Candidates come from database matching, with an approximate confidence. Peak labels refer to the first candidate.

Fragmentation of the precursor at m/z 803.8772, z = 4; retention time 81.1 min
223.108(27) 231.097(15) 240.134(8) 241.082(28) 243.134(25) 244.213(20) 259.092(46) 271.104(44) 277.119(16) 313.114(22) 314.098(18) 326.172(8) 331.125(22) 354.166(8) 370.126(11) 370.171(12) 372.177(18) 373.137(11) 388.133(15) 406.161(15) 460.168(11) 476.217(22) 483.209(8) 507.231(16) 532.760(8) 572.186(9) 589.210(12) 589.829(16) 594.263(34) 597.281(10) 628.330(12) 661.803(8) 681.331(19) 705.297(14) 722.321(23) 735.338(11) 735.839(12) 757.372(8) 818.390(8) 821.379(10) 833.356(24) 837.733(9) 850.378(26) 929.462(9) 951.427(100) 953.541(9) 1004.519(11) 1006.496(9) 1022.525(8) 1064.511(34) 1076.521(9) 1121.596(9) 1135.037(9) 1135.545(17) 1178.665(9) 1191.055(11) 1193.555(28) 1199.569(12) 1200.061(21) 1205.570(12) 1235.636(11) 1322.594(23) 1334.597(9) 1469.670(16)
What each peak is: [(271.10, "y2 +HD"), (370.17, "y3 +V"), (507.23, "y4 +H"), (594.26, "y5 +S"), (722.32, "y6 +Q"), (850.38, "y7 +Q"), (951.43, "y8 +T"), (476.22, "y8^2+"), (1064.51, "y9 +I"), (532.76, "y9^2+"), (1193.56, "y10 +E"), (597.28, "y10^2+"), (1322.59, "y11 +E"), (661.80, "y11^2+"), (1469.67, "y12 +F"), (735.34, "y12^2+"), (821.38, "y14^2+ +TA"), (1006.50, "y17^2+ +KLE"), (1135.04, "y19^2+ +EQ"), (1199.57, "y20^2+ +E"), (837.73, "y21^3+ +I"), (331.13, "b3 +NSE"), (460.17, "b4 +E"), (589.21, "b5 +E"), (705.30, "y6-17"), (833.36, "y7-17"), (1191.06, "y20-17^2+"), (313.11, "b3-18"), (314.10, "b3-17"), (572.19, "b5-17"), (231.10, "internal ET"), (241.08, "internal EE-18"), (243.13, "internal EL"), (259.09, "internal EE"), (277.12, "internal FE"), (354.17, "internal EEL-18"), (370.13, "internal EEE-18"), (372.18, "internal EEL"), (388.13, "internal EEE"), (406.16, "internal FEE"), (735.84, "y12^2+ iso1"), (1135.55, "y19^2+ iso1"), (1200.06, "y20^2+ iso1")]
Candidates: {"NSEEELIEEQKLETAFEEITQQSHVHD": 0.99}
Mods: none
Monoisotopic mass: 3211.4793 Da
Precursor error: +0.1 ppm
Intensity explained: 78%
Backbone bonds with an ion: 19 of 26
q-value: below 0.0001
Neutral mass: 3211.480 Da
Order taken from the database: N1-E3, E9-Q10, K11-E13, T14-A15, H26-D27

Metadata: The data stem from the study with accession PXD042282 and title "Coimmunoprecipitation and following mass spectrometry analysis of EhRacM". Sample species: Entamoeba histolytica HM-1:IMSS. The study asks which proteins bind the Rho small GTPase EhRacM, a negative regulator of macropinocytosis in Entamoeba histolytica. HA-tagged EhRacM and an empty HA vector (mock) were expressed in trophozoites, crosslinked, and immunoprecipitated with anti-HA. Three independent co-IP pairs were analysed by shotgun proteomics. DSP crosslinking, anti-HA agarose immunoprecipitation, HA-peptide elution; SP3 cleanup, reduction/alkylation, on-bead trypsin digestion; nanoLC C18 reverse-phase, Orbitrap Fusion Lumos DDA with HCD; Mascot/Scaffold search. Conditions of this sample: strain: HM-1:IMSS; material: trophozoites; genotype: HA-EhRacM overexpression; treatment: DSP crosslinking; medium: BIS medium; extract: anti-HA co-immunoprecipitation eluate. Peptides were produced with trypsin as the protease. Data acquired on Orbitrap Fusion Lumos.